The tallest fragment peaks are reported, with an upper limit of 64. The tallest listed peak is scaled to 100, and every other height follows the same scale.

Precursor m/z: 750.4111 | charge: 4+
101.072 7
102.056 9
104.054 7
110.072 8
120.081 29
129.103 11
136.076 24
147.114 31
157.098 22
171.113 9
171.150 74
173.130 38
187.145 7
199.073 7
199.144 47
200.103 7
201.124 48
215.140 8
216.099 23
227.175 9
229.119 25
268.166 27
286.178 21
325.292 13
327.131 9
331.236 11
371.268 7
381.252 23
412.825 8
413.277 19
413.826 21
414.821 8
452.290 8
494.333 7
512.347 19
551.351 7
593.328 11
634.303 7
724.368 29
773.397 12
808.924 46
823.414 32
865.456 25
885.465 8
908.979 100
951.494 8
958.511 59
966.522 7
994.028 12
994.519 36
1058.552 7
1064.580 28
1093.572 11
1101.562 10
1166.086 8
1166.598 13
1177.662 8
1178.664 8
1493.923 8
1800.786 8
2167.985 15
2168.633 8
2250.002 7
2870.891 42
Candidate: VVSILGVESQAVSLAAC(cam)HLLQVMFDALK, probability 99%
Modified residues: carbamidomethylation on C17
Calculated monoisotopic mass: 2997.6031 Da
Precursor mass error: +4.1 ppm
Explained intensity: 74%
Bond coverage: 18 of 27
From protein: Protein unc-45 homolog A (UNC45A, Q9H3U1)
Position in protein: 242-269
Organism: Homo sapiens
Measured neutral mass: 2997.615 Da
Residues whose order the peaks leave open: G6-V7, S9-Q10, A16-H18, Q21-V22, F24-D25, A26-L27
Fragment matches: 147.114 = y1 | 331.236 = y3 | 593.328 = y5 | 724.368 = y6 | 951.494 = y8 | 1064.580 = y9 | 1177.662 = y10 | 773.397 = y13^2 | 808.924 = y14^2 | 865.456 = y15^2 | 908.979 = y16^2 | 958.511 = y17^2 | 994.028 = y18^2 | 1101.562 = y20^2 | 1166.086 = y21^2 | 199.144 = b2 | 286.178 = b3 | 512.347 = b5 | 129.103 = y1-H2O | 268.166 = b3-H2O | 381.252 = b4-H2O | 494.333 = b5-H2O | 551.351 = b6-H2O | 171.150 = a2 | 157.098 = internal GV | 171.113 = internal LG | 173.130 = internal SI-CO | 200.103 = internal QA | 201.124 = internal SI | 216.099 = internal SQ | 227.175 = internal IL | 229.119 = internal VE | 413.277 = internal VSIL | 101.072 = immonium Q | 102.056 = immonium E | 104.054 = immonium M | 110.072 = immonium H | 120.081 = immonium F | 1166.598 = y21^2 isotope | 1178.664 = y10 isotope

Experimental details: Sample origin: Homo sapiens. Conditions of this sample: material: cell line; strain: TYKNU. Protein cleavage by trypsin. The technique used to fragment the peptides was HCD.